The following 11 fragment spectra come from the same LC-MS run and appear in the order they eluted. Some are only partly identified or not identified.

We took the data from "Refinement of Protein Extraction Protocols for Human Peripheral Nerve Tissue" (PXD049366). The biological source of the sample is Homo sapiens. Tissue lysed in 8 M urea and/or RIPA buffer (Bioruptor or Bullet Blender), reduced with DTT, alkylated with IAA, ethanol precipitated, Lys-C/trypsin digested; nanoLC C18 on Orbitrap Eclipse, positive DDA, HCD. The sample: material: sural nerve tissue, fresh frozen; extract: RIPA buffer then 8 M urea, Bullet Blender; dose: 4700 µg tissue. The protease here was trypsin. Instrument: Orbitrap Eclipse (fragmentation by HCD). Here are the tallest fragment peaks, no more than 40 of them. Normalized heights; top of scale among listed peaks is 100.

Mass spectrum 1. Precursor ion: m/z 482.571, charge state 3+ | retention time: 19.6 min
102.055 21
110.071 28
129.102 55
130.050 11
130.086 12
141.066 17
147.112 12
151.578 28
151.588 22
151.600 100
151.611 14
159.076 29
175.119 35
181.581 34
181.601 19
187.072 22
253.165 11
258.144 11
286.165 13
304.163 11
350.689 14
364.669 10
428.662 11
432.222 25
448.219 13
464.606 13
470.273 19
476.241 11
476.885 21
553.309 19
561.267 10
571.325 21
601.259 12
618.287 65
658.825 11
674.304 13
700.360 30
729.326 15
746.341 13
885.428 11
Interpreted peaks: {"175.119": "y(1)", "304.163": "y(2)", "432.222": "y(3)", "561.267": "y(4)", "618.287": "y(5)", "746.341": "y(6)", "470.273": "b(4)", "571.325": "b(5)", "286.165": "b(5)^2+", "700.360": "b(6)", "350.689": "b(6)^2+", "885.428": "b(8)", "601.259": "y(5)-17", "729.326": "y(6)-17", "364.669": "y(6)-18^2+", "253.165": "b(2)-17", "553.309": "b(5)-18", "102.055": "imm. E"}
Peptide: LRAETEQGEQQ(deam)R
Estimated confidence: 95%
Source protein: Plectin (PLEC, Q15149)
Residues: 1855-1866
Residues the ladder does not order: L1-E4

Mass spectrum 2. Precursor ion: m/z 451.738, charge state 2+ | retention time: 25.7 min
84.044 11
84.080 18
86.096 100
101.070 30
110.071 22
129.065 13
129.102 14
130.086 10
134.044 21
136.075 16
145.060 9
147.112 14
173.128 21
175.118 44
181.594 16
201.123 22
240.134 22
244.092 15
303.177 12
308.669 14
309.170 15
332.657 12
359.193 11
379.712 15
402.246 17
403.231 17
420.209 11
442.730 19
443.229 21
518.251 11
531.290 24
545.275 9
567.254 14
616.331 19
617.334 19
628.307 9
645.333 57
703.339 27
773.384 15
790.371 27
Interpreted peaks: {"175.118": "y(1)", "303.177": "y(2)", "402.246": "y(3)", "531.290": "y(4)", "645.333": "y(5)", "379.712": "y(6)^2+", "145.060": "b(2)", "628.307": "y(5)-17", "240.134": "b(3)-18", "442.730": "prec-18^2+", "443.229": "prec-17^2+", "173.128": "internal SL-28", "201.123": "internal SL", "244.092": "internal NQ(deam)", "84.044": "imm. Q-17", "86.096": "imm. L/I", "101.070": "imm. Q"}
Peptide: GSLNQ(deam)VQR
Estimated confidence: 90%
Source protein: Myelin P2 protein (PMP2, P02689)
Residues: 90-97
Residues the ladder does not order: G1-S2

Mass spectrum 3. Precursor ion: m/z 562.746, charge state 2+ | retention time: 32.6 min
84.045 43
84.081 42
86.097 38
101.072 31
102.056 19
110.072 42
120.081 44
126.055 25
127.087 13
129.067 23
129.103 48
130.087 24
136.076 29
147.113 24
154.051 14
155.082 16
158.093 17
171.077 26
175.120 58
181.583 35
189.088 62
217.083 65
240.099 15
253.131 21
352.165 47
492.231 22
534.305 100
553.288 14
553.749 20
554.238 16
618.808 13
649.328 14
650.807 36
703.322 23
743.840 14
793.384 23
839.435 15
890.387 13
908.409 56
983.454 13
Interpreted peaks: {"175.120": "y(1)", "534.305": "y(4)", "649.328": "y(5)", "793.384": "y(7)", "908.409": "y(8)", "217.083": "b(2)", "158.093": "y(1)-17", "890.387": "y(8)-18", "189.088": "a(2)", "553.749": "prec-18^2+", "554.238": "prec-17^2+", "84.045": "imm. E-18", "102.056": "imm. E", "136.076": "imm. Y"}
Peptide: SEDGSDPYVR
Estimated confidence: 99%
Source protein: Extended synaptotagmin-2 (ESYT2, A0FGR8)
Residues: 817-826
Residues the ladder does not order: S1-E2, G4-S5, P7-V9

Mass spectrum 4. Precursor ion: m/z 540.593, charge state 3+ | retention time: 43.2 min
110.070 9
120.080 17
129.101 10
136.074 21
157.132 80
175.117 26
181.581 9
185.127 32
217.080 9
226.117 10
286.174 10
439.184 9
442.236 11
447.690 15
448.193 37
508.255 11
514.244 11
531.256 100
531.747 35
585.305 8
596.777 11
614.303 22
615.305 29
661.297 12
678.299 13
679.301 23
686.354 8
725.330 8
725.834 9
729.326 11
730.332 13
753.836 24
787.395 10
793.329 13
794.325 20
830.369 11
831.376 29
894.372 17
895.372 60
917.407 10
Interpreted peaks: {"585.305": "y(5)", "686.354": "y(6)", "787.395": "y(7)", "596.777": "y(10)^2+", "661.297": "y(11)^2+", "725.330": "y(12)^2+", "753.836": "y(13)^2+", "129.101": "y(1)-18", "514.244": "y(9)-18^2+", "120.080": "imm. F", "725.834": "y(12)^2+ isotope"}
Peptide: LGQEFEETTAD(-h2o)NRK
Estimated confidence: 35%

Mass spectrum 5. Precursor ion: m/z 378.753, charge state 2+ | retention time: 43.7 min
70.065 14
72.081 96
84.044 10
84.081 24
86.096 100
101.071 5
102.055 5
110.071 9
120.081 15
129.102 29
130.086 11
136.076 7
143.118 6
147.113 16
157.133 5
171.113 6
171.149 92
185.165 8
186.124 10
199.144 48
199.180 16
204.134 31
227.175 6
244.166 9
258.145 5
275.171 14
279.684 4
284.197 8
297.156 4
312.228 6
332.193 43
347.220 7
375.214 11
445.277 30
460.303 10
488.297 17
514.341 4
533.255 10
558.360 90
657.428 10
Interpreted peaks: {"147.113": "y(1)", "204.134": "y(2)", "275.171": "y(3)", "332.193": "y(4)", "445.277": "y(5)", "558.360": "y(6)", "279.684": "y(6)^2+", "657.428": "y(7)", "199.144": "b(2)", "312.228": "b(3)", "129.102": "y(1)-18", "130.086": "y(1)-17", "186.124": "y(2)-18", "258.145": "y(3)-17", "171.149": "a(2)", "143.118": "internal IG-28", "171.113": "internal IG", "199.180": "internal II-28", "227.175": "internal II", "284.197": "internal IIG", "72.081": "imm. V", "84.081": "imm. K-17", "86.096": "imm. L/I"}
Peptide: VVIIGAGK
Estimated confidence: 90%
Residues the ladder does not order: none

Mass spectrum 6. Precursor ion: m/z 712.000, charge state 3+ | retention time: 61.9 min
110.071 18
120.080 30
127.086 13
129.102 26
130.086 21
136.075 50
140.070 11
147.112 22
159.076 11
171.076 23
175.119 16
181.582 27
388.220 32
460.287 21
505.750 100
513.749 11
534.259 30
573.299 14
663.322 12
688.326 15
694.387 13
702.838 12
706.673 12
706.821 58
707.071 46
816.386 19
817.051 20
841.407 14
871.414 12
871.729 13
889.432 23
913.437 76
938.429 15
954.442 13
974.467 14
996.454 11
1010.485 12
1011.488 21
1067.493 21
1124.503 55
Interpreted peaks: {"147.112": "y(1)", "388.220": "y(4)", "573.299": "y(6)", "688.326": "y(7)", "816.386": "y(9)", "913.437": "y(10)", "1010.485": "y(11)", "505.750": "y(11)^2+", "534.259": "y(12)^2+", "889.432": "y(20)^2+", "974.467": "y(22)^2+", "996.454": "b(11)", "1067.493": "b(12)", "1124.503": "b(13)", "129.102": "y(1)-18", "130.086": "y(1)-17", "159.076": "a(2)", "171.076": "internal P(ox)G", "120.080": "imm. F"}
Peptide: GEP(ox)GPP(ox)GPAGFAGPPGADGQP(ox)GAK
Estimated confidence: 35%

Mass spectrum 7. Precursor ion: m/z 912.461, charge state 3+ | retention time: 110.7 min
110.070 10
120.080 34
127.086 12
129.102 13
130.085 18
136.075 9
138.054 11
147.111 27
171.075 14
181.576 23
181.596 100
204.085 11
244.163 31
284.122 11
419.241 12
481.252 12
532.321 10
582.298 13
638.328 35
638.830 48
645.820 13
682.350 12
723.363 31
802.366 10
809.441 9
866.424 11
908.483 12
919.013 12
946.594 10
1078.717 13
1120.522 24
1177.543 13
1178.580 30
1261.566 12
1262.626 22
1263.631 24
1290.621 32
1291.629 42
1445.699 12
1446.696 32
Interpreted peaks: no assignments
Peptide: unidentified

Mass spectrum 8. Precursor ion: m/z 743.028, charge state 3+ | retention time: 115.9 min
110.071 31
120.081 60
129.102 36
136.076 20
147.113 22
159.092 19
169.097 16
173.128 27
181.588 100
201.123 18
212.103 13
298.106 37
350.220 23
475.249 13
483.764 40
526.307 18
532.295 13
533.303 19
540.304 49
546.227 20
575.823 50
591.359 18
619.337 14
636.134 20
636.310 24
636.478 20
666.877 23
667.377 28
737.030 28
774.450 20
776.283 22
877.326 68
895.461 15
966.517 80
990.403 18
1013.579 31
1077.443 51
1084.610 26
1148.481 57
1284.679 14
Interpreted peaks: {"147.113": "y(1)", "298.106": "y(2)", "546.227": "y(4)", "776.283": "y(6)", "877.326": "y(7)", "990.403": "y(8)", "1077.443": "y(9)", "1148.481": "y(10)", "350.220": "b(3)", "591.359": "b(5)", "966.517": "b(8)", "483.764": "b(8)^2+", "540.304": "b(9)^2+", "575.823": "b(10)^2+", "619.337": "b(11)^2+", "129.102": "y(1)-18", "475.249": "b(8)-17^2+", "666.877": "b(12)-18^2+", "667.377": "b(12)-17^2+", "737.030": "prec-18^3+", "173.128": "internal SI-28", "201.123": "internal SI", "110.071": "imm. H", "120.081": "imm. F"}
Peptide: VIHLQFNNIASITDDTFC(triox)K
Estimated confidence: 90%
Source protein: Mimecan (OGN, P20774)
Residues: 238-256
Residues the ladder does not order: V1-H3, L4-Q5, F6-N8, T16-F17

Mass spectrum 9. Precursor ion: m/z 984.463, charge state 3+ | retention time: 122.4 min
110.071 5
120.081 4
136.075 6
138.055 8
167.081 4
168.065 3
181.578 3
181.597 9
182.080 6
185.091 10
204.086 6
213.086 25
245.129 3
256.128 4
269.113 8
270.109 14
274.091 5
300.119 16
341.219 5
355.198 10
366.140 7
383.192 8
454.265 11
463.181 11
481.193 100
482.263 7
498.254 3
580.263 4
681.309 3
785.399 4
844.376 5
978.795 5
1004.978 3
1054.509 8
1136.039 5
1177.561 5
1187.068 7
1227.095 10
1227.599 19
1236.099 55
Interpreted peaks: {"182.080": "y(1)", "269.113": "y(2)", "481.193": "y(4)", "580.263": "y(5)", "681.309": "y(6)", "844.376": "y(7)", "482.263": "b(5)", "1004.978": "b(18)^2+", "1054.509": "b(19)^2+", "1136.039": "b(20)^2+", "1236.099": "b(22)^2+", "463.181": "y(4)-18", "1177.561": "b(21)-18^2+", "1227.095": "b(22)-18^2+", "1227.599": "b(22)-17^2+", "454.265": "a(5)", "978.795": "prec-17^3+", "167.081": "internal PS-18", "185.091": "internal PS", "213.086": "internal PD", "256.128": "internal PSA", "270.109": "internal PDG", "300.119": "internal PDS", "355.198": "internal GLPS", "383.192": "internal PDGL", "498.254": "internal PSALE", "110.071": "imm. H", "136.075": "imm. Y"}
Peptide: VPDGLPSALEQLYMEHNNVYTVPDSY
Estimated confidence: 90%
Source protein: Fibromodulin (FMOD, Q06828)
Residues: 238-263
Residues the ladder does not order: V1-L5, P6-N18, P23-D24

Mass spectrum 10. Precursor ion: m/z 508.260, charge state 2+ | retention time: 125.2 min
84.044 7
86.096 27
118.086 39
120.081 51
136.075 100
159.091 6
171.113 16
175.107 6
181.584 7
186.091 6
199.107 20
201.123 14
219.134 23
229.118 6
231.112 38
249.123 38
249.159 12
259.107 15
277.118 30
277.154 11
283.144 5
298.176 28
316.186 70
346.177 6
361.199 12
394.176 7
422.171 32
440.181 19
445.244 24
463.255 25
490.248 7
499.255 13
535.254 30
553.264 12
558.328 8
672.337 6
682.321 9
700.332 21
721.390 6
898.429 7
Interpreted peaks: {"118.086": "y(1)", "219.134": "y(2)", "316.186": "y(3)", "463.255": "y(4)", "277.118": "b(2)", "440.181": "b(3)", "553.264": "b(4)", "700.332": "b(5)", "898.429": "b(7)", "201.123": "y(2)-18", "298.176": "y(3)-18", "445.244": "y(4)-18", "558.328": "y(5)-18", "721.390": "y(6)-18", "259.107": "b(2)-18", "422.171": "b(3)-18", "535.254": "b(4)-18", "682.321": "b(5)-18", "249.123": "a(2)", "672.337": "a(5)", "499.255": "prec-18^2+", "171.113": "internal PT-28", "199.107": "internal PT", "249.159": "internal YL-28", "277.154": "internal YL", "346.177": "internal FPT", "84.044": "imm. E-18", "86.096": "imm. L/I", "120.081": "imm. F", "136.075": "imm. Y"}
Peptide: EFYLFPTV
Estimated confidence: 99%
Source protein: Ceruloplasmin (CP, P00450)
Residues: 577-584
Residues the ladder does not order: E1-F2

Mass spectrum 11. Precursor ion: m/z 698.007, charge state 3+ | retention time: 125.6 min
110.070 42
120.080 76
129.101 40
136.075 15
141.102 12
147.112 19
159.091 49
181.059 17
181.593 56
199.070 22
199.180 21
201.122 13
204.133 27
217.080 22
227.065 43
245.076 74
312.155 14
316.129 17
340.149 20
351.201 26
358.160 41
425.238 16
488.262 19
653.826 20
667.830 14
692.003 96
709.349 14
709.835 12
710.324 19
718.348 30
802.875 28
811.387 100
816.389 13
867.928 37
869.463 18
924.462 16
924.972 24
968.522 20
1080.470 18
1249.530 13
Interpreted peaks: {"147.112": "y(1)", "204.133": "y(2)", "351.201": "y(3)", "488.262": "y(4)", "1080.470": "y(9)", "653.826": "y(11)^2+", "718.348": "y(12)^2+", "811.387": "y(13)^2+", "867.928": "y(14)^2+", "924.462": "y(15)^2+", "245.076": "b(2)", "358.160": "b(3)", "129.101": "y(1)-18", "709.349": "y(12)-18^2+", "709.835": "y(12)-17^2+", "802.875": "y(13)-17^2+", "227.065": "b(2)-18", "340.149": "b(3)-18", "217.080": "a(2)", "692.003": "prec-18^3+", "316.129": "internal WE", "110.070": "imm. H", "120.080": "imm. F", "159.091": "imm. W"}
Peptide: EDLIWELLNQAQEHFGK with a sodium ion in place of a proton (+21.982 Da) (unlocalised)
Estimated confidence: 90%
Source protein: Serotransferrin (TF, P02787)
Residues: 279-295